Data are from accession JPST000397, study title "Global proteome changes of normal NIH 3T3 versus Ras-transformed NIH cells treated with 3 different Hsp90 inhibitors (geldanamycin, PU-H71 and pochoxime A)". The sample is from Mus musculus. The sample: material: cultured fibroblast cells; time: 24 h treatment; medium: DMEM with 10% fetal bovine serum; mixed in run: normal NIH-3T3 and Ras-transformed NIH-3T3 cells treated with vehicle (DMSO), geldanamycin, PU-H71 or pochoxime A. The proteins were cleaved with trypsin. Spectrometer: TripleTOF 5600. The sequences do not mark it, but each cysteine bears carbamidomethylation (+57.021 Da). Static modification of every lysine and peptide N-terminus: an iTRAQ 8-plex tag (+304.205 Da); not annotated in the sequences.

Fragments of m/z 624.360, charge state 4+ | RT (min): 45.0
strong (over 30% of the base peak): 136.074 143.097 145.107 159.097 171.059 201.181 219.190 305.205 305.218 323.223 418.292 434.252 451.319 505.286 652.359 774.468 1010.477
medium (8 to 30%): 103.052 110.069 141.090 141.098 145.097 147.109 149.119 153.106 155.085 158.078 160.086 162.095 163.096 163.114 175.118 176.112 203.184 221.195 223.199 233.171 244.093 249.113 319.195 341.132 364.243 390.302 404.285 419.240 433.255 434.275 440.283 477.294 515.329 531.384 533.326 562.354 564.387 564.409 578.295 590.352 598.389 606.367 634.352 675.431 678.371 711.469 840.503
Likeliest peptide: EAFAGDDVIKEFLK [99%]
PTMs: only the fixed ones
Share of listed intensity explained: 26%
Backbone bonds with an ion: 8 of 13
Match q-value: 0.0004
From protein: U3 small nucleolar RNA-associated protein 14 homolog A (Utp14a, Q640M1)
Protein positions: 594-607
Neutral mass: 2493.411 Da
Order not shown by the fragments: A4-D7, V8-K10
Interpreted peaks:
- int. AGD, 244.093
- b1, 434.252
- y1, 451.319
- a2, 477.294
- b2, 505.286
- y2, 564.409
- b3-H2O, 634.352
- b3, 652.359
- int. IKE, 675.431
- y3, 711.469
- y4, 840.503
- b7, 1010.477